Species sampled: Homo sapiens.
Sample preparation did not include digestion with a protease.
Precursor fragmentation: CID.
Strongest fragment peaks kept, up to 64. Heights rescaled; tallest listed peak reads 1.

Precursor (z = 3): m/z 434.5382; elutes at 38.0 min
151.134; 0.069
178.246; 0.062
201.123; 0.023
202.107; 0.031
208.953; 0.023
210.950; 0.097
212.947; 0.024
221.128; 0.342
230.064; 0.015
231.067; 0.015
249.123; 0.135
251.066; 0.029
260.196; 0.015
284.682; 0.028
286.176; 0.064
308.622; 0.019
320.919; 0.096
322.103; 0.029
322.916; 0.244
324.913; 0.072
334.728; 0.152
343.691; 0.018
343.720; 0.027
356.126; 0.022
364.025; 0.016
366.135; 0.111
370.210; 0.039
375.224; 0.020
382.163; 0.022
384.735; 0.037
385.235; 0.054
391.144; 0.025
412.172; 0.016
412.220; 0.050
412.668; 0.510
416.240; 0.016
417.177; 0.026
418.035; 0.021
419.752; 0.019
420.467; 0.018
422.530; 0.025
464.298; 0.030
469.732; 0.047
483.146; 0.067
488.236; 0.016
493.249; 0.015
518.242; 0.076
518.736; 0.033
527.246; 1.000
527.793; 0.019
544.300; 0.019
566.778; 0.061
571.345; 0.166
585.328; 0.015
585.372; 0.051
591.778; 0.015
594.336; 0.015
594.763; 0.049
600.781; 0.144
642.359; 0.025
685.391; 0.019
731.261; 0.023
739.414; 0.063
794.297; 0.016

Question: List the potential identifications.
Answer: TFDDHDPVDKI
ID confidence: 0.99

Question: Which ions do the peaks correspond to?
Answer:
mz,ion
221.128,a2
249.123,b2
260.196,y2
286.176,y5++
308.622,b5++
343.691,y6++
366.135,b6++
375.224,y3
412.220,y7++
469.732,y8++
483.146,int DDHD
518.242,y9-H2O++
518.736,y9-NH3++
527.246,y9++
571.345,y5
591.778,y10-H2O++
600.781,y10++
731.261,b6

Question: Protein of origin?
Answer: Heterogeneous nuclear ribonucleoproteins A2/B1 (HNRNPA2B1, P22626), residues 159 to 169.